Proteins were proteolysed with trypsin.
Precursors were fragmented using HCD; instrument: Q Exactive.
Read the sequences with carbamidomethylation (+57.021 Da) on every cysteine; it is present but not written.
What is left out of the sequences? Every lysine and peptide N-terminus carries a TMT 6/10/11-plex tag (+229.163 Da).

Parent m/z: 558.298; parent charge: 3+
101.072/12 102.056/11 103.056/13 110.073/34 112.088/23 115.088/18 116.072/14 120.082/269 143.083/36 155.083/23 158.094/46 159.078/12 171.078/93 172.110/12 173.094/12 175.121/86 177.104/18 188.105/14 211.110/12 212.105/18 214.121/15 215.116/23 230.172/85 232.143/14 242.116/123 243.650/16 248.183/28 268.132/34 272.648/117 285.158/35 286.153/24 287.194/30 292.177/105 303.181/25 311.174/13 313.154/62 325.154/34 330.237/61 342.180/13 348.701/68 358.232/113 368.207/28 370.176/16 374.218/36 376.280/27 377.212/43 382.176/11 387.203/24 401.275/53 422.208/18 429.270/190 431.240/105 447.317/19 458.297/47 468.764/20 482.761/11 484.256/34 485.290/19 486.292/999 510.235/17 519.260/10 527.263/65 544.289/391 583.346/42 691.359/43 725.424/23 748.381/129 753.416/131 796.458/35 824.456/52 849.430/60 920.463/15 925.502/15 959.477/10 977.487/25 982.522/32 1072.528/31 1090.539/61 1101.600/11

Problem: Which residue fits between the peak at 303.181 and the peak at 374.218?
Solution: Taking the difference yields 71.037, in agreement with alanine (A), residue mass 71.037.

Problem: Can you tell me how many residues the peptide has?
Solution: Its length is 17 residues.

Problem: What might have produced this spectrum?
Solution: GAAGPP(+15.99)GATGFP(+15.99)GAAGR (strong, 90%)

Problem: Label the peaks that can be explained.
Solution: 112.088 imm. R-17; 115.088 int AA-28; 120.082 imm. F; 143.083 int AA; 155.083 int GP; 158.094 y1-17; 159.078 int TG; 171.078 int P(+15.99)G; 173.094 int AT; 175.121 y1; 211.110 int PP(+15.99); 215.116 y2-17; 230.172 cleaved tag; 232.143 y2; 242.116 int P(+15.99)GA; 268.132 int GPP(+15.99); 272.648 y6^2; 286.153 y3-17; 287.194 b1; 303.181 y3; 313.154 int P(+15.99)GAA; 325.154 int GPP(+15.99)G; 330.237 a2; 358.232 b2; 370.176 int P(+15.99)GAAG; 374.218 y4; 401.275 a3; 429.270 b3; 431.240 y5; 458.297 a4; 486.292 b4; 527.263 y6-17; 544.289 y6; 583.346 b5; 691.359 y7; 725.424 a7; 748.381 y8; 753.416 b7; 796.458 a8; 824.456 b8; 849.430 y9; 920.463 y10; 925.502 b9; 959.477 y11-18; 977.487 y11; 982.522 b10; 1072.528 y12-18; 1090.539 y12

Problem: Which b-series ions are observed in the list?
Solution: b1, b2, b3, b4, b5, b7, b8, b9 and b10.

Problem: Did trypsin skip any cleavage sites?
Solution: Missed cleavages: none.